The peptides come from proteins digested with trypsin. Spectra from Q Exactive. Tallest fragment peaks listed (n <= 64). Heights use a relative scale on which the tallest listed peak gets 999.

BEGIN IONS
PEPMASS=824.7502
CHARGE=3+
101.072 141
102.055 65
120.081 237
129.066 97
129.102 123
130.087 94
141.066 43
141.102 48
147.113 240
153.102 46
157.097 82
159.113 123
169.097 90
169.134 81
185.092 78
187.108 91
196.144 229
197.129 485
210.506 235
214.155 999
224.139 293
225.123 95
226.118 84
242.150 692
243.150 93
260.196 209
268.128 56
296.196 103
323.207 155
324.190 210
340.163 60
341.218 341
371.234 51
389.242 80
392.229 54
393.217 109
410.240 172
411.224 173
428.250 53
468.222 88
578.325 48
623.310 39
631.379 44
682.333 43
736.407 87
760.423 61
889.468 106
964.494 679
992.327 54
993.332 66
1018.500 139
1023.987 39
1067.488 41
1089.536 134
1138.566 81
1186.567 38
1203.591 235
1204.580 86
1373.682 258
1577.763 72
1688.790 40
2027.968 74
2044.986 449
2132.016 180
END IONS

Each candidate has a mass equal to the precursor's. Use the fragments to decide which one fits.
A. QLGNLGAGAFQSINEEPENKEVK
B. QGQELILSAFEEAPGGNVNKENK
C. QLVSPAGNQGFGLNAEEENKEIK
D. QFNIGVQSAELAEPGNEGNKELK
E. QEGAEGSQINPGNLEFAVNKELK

Select C (QLVSPAGNQGFGLNAEEENKEIK). Matched b and y ions by option: 2 for A, 1 for B, 16 for C, 4 for D and 4 for E.

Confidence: 0.99
Identified fragments:
mz,ion
214.16,a2
242.15,b2
2044.99,y19
341.22,b3
224.14,b2-H2O
1373.68,y12
147.11,y1
120.08,immonium F
1203.59,y10
324.19,b3-NH3
260.20,y2
2132.02,y20
411.22,b4-NH3
410.24,b4-H2O
323.21,b3-H2O
101.07,a1
1018.50,y8
1089.54,y9
129.10,y1-H2O
159.11,int VS-CO
889.47,y7
129.07,int AG
225.12,b2-NH3
130.09,y1-NH3
187.11,int VS
169.10,int PA
468.22,int PAGNQ
226.12,int PAG
157.10,int SP-CO
1138.57,b12-H2O
389.24,y3
185.09,int SP
2027.97,y19-NH3
1577.76,y14
102.06,immonium E
760.42,y6
340.16,int PAGN
428.25,b4
371.23,y3-H2O
578.33,b6-H2O
141.10,int PA-CO
631.38,y5
1688.79,y15-NH3
1186.57,y10-NH3